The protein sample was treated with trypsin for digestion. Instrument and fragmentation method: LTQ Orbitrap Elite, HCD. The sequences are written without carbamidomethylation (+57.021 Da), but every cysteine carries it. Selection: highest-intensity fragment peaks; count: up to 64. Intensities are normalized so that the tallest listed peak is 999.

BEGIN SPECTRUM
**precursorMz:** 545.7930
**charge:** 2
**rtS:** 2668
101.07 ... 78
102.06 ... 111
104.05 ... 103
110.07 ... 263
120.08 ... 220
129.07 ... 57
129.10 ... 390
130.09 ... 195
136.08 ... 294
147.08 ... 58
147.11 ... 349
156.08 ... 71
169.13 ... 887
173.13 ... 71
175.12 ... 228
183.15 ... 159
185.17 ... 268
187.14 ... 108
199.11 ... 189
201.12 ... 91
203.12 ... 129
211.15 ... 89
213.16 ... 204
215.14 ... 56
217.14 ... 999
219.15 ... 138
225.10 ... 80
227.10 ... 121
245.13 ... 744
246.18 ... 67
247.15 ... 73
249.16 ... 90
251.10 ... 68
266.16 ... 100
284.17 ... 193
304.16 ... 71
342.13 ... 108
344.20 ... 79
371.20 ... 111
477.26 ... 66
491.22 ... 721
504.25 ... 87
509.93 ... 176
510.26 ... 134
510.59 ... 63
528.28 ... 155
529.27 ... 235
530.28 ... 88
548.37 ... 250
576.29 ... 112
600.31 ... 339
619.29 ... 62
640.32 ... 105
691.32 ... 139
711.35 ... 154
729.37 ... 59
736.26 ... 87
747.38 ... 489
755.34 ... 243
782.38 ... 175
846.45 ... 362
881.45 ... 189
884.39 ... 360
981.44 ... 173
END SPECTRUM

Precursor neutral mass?
1089.571 Da; that is (m/z − 1.00728) times 2.

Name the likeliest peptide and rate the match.
LMVFAGTSHK (0.99)

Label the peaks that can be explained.
104.05 [imm M]; 110.07 [imm H]; 120.08 [imm F]; 129.10 [y1-18]; 130.09 [y1-17]; 147.11 [y1]; 217.14 [a2]; 245.13 [b2]; 266.16 [y2-18]; 284.17 [y2]; 344.20 [b3]; 371.20 [y3]; 529.27 [y5]; 600.31 [y6]; 729.37 [y7-18]; 747.38 [y7]; 846.45 [y8]

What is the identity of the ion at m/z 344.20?
The ion b3 accounts for m/z 344.20: the first 3 residues (LMV), charge 1+.

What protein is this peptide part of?
Long-chain fatty acid-CoA ligase (FAA4, A0A1D8PU56), residues 127 to 136.

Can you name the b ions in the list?
b2 and b3.

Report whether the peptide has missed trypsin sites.
None.